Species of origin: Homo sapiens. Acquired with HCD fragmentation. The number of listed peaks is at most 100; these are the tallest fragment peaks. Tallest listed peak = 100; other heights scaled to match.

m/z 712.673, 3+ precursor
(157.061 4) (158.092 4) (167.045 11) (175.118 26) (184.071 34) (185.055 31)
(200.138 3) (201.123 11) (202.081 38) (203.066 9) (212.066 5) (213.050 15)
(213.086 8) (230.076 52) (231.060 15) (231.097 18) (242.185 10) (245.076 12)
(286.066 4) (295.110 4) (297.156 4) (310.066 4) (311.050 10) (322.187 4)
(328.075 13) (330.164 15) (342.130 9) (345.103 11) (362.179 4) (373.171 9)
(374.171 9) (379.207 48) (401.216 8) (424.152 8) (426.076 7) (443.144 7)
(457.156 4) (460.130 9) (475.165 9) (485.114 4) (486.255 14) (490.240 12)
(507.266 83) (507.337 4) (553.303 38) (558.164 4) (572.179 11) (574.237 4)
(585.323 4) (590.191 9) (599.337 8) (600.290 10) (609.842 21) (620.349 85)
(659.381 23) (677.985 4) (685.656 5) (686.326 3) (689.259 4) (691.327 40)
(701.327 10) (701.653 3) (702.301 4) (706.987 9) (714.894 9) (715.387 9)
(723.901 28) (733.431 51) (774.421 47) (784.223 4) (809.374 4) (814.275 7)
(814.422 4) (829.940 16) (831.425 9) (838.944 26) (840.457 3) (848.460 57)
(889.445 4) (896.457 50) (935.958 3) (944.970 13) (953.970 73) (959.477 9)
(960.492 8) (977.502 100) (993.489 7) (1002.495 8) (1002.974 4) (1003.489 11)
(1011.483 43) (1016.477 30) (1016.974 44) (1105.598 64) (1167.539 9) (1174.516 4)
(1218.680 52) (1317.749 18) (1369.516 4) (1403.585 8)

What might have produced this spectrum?
NDDDETEVLKEDIIQGFR - 0.99

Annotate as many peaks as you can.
{"y1": 175.118, "y2": 322.187, "y3": 379.207, "y4": 507.266, "y5": 620.349, "y6": 733.431, "y7": 848.460, "y8": 977.502, "y9": 1105.598, "y9++": 553.303, "y10": 1218.680, "y10++": 609.842, "y11": 1317.749, "y11++": 659.381, "y12++": 723.901, "y13++": 774.421, "y14++": 838.944, "y15++": 896.457, "y16++": 953.970, "y17++": 1011.483, "b2": 230.076, "b3": 345.103, "b4": 460.130, "b12": 1403.585, "y1-NH3": 158.092, "y3-NH3": 362.179, "y4-NH3": 490.240, "y7-NH3": 831.425, "y12-H2O++": 714.894, "y12-NH3++": 715.387, "y14-H2O++": 829.940, "y16-H2O++": 944.970, "y17-NH3++": 1002.974, "b2-H2O": 212.066, "b2-NH3": 213.050, "b3-NH3": 328.075, "a2": 202.081, "int. DD-CO": 203.066, "int. ET-H2O": 213.086, "int. DD": 231.060, "int. ET": 231.097, "int. LK": 242.185, "int. DE": 245.076, "int. TEV": 330.164, "int. KED": 373.171, "int. DETE": 475.165, "int. LKED": 486.255}

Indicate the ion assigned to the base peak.
Ion: y8. m/z: 977.502. Corresponds to the last 8 residues (EDIIQGFR), charge 1+.

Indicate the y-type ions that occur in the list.
y1, y2, y3, y4, y5, y6, y7, y8, y9, y10, y11, y12, y13, y14, y15, y16 and y17.

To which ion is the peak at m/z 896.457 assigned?
The peak at m/z 896.457 is y15++: the last 15 residues (DETEVLKEDIIQGFR), charge 2+.